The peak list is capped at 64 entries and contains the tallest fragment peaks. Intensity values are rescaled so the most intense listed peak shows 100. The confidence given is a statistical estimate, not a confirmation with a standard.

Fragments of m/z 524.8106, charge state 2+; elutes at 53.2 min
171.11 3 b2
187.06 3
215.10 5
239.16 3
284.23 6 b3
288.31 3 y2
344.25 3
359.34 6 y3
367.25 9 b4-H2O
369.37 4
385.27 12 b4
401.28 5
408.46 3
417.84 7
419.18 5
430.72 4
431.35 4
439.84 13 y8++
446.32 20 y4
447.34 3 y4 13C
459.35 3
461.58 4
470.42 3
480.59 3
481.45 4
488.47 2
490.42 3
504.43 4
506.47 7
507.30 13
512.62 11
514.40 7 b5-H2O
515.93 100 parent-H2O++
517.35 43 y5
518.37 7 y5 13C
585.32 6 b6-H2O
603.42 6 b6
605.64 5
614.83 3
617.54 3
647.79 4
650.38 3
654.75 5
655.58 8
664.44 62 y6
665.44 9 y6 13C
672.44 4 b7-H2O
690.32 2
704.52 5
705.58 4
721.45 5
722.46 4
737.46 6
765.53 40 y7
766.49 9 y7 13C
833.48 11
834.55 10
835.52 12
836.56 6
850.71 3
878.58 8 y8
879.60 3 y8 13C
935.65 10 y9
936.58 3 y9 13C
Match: IGLTFASALR (confidence 0.99)
Modifications: none
Matched intensity: 66%
Bonds covered: 8 of 9
Precursor neutral mass: 1047.607 Da
Order not shown by the fragments: L9-R10

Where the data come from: Differential ultracentrifugation (10 000 S and 100 S), protein extraction, SDS-PAGE with 10 slices per lane, in-gel trypsin digestion, C18 ZipTip cleanup, Easy-nLC II nano-HPLC with LTQ Orbitrap Velos MS/MS. Experimental condition: run type: fraction series; organism: Methanosaeta and Candidatus Velamenicoccus archaeovorus (enrichment culture); material: cells; medium: methanogenic medium with limonene as carbon source; fraction: gel slice 01. Proteolysis was carried out with trypsin. Fragmentation: CID; instrument: LTQ Orbitrap Velos. Fragment masses are of low resolution, good to about 0.5 m/z.